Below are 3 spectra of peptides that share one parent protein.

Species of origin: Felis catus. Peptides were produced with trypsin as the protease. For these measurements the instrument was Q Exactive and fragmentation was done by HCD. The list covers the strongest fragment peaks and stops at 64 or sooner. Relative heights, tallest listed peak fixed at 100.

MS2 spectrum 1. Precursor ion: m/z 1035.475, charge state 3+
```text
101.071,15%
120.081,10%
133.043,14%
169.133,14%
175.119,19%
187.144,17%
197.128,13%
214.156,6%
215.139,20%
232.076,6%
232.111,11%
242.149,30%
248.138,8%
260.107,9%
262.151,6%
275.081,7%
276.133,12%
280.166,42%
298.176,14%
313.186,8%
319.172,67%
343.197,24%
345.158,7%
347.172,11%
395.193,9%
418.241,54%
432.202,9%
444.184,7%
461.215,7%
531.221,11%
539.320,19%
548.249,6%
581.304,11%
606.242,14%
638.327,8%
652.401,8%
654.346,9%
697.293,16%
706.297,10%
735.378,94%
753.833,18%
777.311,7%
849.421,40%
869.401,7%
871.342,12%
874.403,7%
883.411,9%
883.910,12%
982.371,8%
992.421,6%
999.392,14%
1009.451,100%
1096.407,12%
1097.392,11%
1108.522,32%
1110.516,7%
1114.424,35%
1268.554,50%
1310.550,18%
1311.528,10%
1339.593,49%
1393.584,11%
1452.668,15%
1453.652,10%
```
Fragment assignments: y1 +R at 175.119; y2 +S at 262.151; y3 +G at 319.172; y4 +V at 418.241; y5 +Y at 581.304; y6 +G at 638.327; y7 +P at 735.378; y8 +N at 849.421; y9 +C[+57.0215] at 1009.451; y10 +V at 1108.522; y11 +C[+57.0215] at 1268.554; y12 +A at 1339.593; y13 +L at 1452.668; b2 +QF at 276.133; b3 +A at 347.172; b4 +N at 461.215; b5 +S at 548.249; b7 +C[+57.0215]Y at 871.342; b8 +Q at 999.392; b9 +D at 1114.424; b11 +PV at 1310.550; y9-NH3 at 992.421; b4-NH3 at 444.184; b5-NH3 at 531.221; b8-NH3 at 982.371; b9-H2O at 1096.407; b9-NH3 at 1097.392; b12-H2O at 1393.584; a1 at 101.071; a2 at 248.138; PV-CO internal at 169.133; TL-CO internal at 187.144; PV internal at 197.128; LQ-CO internal at 214.156; TL internal at 215.139; AC[+57.0215] internal at 232.076; C[+57.0215]V-CO internal at 232.111; LQ internal at 242.149; C[+57.0215]V internal at 260.107; C[+57.0215]N internal at 275.081; PVT-H2O internal at 280.166; PVT internal at 298.176; QLA internal at 313.186; TLQ internal at 343.197; LAC[+57.0215] internal at 345.158; PVTLQ internal at 539.320; PVTLQL internal at 652.401; F immonium at 120.081; C(cam) immonium at 133.043
Proposed peptide: QFANSC[+57.0215]YQDPVTLQLAC[+57.0215]VC[+57.0215]NPGYVGSR
Confidence: near certain, 99%
Alternative assignments: n/a

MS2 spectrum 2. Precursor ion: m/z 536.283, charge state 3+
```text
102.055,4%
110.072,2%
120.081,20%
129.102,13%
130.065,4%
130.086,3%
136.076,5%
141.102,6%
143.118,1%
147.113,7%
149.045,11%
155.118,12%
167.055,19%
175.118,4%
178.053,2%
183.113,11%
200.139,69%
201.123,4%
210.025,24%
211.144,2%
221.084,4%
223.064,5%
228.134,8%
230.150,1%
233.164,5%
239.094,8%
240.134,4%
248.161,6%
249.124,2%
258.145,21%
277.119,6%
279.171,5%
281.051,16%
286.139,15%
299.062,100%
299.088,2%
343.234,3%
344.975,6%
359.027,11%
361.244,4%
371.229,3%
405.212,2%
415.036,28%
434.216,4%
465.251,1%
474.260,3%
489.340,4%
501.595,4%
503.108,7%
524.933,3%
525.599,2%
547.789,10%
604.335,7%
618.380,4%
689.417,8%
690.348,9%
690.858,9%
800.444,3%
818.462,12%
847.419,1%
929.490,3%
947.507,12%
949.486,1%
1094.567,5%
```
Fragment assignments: y1 +K at 147.113; y2 +T at 248.161; y3 +L at 361.244; y4 +K at 489.340; y5 +E at 618.380; y6 +A at 689.417; y7 +E at 818.462; y8 +E at 947.507; y8^2+ at 474.260; y9 +F at 1094.567; y9^2+ at 547.789; y10^2+ +L at 604.335; y12^2+ +GD at 690.348; b2 +NI at 228.134; y1-H2O at 129.102; y1-NH3 at 130.086; y2-H2O at 230.150; y3-H2O at 343.234; y7-H2O at 800.444; y8-H2O at 929.490; y8-H2O^2+ at 465.251; a2 at 200.139; IGD internal at 286.139; EKL internal at 371.229; E immonium at 102.055; F immonium at 120.081
Proposed peptide: NIGDLFEEAEKLTK
Confidence: near certain, 99%
Alternative assignments: n/a

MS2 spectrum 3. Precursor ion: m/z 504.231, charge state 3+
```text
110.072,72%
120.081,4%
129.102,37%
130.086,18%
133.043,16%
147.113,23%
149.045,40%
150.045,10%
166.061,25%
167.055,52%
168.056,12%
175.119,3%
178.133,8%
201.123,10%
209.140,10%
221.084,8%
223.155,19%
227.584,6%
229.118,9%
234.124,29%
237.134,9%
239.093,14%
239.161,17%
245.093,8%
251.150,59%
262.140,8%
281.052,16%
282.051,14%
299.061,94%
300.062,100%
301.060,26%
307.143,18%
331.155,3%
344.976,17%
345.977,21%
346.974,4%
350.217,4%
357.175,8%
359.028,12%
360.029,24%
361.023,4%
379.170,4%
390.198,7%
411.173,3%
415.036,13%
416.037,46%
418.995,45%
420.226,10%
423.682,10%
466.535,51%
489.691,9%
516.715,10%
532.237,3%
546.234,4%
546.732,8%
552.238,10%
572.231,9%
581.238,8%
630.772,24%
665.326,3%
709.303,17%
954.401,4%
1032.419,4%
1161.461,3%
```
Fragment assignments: y1 +K at 147.113; y2 +C[+57.0215] at 307.143; y3 +L at 420.226; y5 +C[+57.0215]E at 709.303; y6^2+ +H at 423.682; y8 +GE at 1032.419; y8^2+ at 516.715; y9 +E at 1161.461; y9^2+ at 581.238; y10^2+ +V at 630.772; y11^3+ +H at 466.535; b2 +LH at 251.150; b3 +V at 350.217; b6 +EGE at 665.326; b9^2+ +HC[+57.0215]E at 546.234; y1-H2O at 129.102; y1-NH3 at 130.086; y4-NH3 at 532.237; y9-H2O^2+ at 572.231; a2 at 223.155; H immonium at 110.072; C(cam) immonium at 133.043
Proposed peptide: LHVEGEHC[+57.0215]ELC[+57.0215]K
Confidence: near certain, 99%
Alternative assignments: n/a

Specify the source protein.
Laminin subunit beta 1 (LAMB1, A0ABI7X5Y1).